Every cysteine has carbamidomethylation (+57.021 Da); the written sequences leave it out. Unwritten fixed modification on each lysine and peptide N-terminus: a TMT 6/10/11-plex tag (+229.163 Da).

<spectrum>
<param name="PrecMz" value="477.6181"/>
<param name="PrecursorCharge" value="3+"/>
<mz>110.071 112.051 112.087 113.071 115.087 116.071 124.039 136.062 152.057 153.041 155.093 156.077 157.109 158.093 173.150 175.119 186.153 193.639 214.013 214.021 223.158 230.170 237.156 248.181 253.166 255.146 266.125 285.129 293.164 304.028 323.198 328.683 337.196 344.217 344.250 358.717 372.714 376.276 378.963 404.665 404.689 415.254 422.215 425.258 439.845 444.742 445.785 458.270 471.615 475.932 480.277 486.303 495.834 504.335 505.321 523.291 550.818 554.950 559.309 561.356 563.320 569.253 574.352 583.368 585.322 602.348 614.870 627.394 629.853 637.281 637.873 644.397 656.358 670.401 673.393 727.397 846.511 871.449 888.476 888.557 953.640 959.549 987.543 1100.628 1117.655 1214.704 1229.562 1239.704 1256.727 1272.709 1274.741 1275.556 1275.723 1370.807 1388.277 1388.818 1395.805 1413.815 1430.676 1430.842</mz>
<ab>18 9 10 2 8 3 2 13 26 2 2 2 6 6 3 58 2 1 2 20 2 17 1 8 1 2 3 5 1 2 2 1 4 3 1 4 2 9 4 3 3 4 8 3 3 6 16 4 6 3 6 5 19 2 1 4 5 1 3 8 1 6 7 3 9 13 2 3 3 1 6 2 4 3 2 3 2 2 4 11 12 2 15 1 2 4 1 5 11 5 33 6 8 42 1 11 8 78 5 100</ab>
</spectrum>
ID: RSEAASGVLRR (99%)
PTMs: only the fixed ones; Share of listed intensity explained: 39%; Bonds covered: 9 of 10; Protein: Zinc finger protein 185 (ZNF185, O15231); Position in protein: 177-187; Protein's organism: Homo sapiens; Residues whose order the peaks leave open: S6-G7
Fragment assignments: 175.119 (y1), 344.217 (y6^2), 415.254 (y8^2), 523.291 (y10^2), 193.639 (b1^2), 237.156 (b2^2), 602.348 (b3), 337.196 (b4^2), 372.714 (b5^2), 888.476 (b7), 444.742 (b7^2), 987.543 (b8), 1100.628 (b9), 550.818 (b9^2), 1256.727 (b10), 157.109 (y1-18), 158.093 (y1-17), 583.368 (y5-17), 670.401 (y6-17), 585.322 (b3-17), 293.164 (b3-17^2), 656.358 (b4-17), 328.683 (b4-17^2), 727.397 (b5-17), 871.449 (b7-17), 1239.704 (b10-17), 574.352 (a3), 959.549 (a8), 471.615 (precursor-18^3), 1430.842 (precursor), 112.087 (immonium R-17), 230.170 (cleaved tag)

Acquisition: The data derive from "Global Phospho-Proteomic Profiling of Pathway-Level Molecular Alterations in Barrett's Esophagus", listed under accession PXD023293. Species: Homo sapiens. Experimental condition: material: esophageal biopsy; multiplexed: Barrett's esophagus, paired adjacent normal and non-Barrett's control biopsies. The peptides result from digestion with trypsin. Mass spectrometer: Q Exactive HF-X. These are deconvoluted peaks, so an ion of higher charge, the precursor included, can appear at its 1+ m/z.